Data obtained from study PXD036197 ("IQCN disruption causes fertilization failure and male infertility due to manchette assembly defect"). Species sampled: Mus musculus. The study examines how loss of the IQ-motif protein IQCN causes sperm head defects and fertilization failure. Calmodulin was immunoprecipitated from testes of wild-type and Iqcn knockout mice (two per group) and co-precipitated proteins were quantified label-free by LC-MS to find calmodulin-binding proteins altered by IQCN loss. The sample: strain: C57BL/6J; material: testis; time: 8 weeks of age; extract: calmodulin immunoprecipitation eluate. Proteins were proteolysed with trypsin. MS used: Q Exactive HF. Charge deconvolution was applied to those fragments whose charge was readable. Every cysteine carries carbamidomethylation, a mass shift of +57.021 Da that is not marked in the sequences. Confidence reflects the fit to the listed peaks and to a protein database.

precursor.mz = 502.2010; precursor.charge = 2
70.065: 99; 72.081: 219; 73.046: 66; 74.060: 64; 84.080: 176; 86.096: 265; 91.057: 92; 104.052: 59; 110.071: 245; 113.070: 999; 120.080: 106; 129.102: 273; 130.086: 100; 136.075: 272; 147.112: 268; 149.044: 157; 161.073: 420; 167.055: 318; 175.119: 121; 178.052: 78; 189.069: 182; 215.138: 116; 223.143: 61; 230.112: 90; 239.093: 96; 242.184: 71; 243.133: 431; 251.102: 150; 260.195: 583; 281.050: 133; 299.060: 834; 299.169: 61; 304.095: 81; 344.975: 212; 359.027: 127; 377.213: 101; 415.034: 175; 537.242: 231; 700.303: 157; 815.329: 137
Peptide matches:
  GMDYCTTR	99%
PTMs: only the fixed ones | Formula: C39H62N12O15S2 | Matched intensity: 22% | Bond coverage: 5 of 7 | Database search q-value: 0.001 | From protein: Sperm microtubule inner protein 6 (SPMIP6, Q2MH31) | Location: 208-215 | Protein's organism: Mus musculus | Precursor neutral mass: 1002.387 Da | Residues whose order the peaks leave open: G1-M2
Annotated peaks:
74.060,immonium T
104.052,immonium M
136.075,immonium Y
161.073,a2+
175.119,y1+
189.069,b2+
304.095,b3+
377.213,y3+
537.242,y4+
700.303,y5+
815.329,y6+